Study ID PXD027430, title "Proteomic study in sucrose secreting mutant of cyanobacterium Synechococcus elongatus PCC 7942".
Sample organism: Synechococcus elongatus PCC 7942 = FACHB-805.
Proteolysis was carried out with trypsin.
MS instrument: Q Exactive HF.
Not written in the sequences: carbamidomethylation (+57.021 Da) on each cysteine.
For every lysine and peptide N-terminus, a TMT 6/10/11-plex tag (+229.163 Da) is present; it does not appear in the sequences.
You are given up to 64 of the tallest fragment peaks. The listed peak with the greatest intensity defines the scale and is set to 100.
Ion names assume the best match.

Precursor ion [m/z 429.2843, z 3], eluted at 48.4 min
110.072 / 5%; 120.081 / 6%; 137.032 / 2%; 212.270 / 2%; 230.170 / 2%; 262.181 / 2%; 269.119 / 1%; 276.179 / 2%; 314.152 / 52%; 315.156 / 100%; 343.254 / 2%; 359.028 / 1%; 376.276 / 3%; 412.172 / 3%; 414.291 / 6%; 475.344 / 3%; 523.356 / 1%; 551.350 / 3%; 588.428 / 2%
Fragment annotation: y1 +K at 376.276, y2 +V at 475.344, y3 +L at 588.428, b1 +L at 343.254, b2 +A at 414.291, b3 +H at 551.350, b3²⁺ at 276.179, a3 at 523.356, imm H at 110.072, imm F at 120.081, cleaved tag at 230.170
Plausible peptides:
#1 LAHFLVK | confident
Calculated mass: 1284.8324 Da | Precursor mass error: -1.0 ppm | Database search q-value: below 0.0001 | Order not fixed by the main ion series: none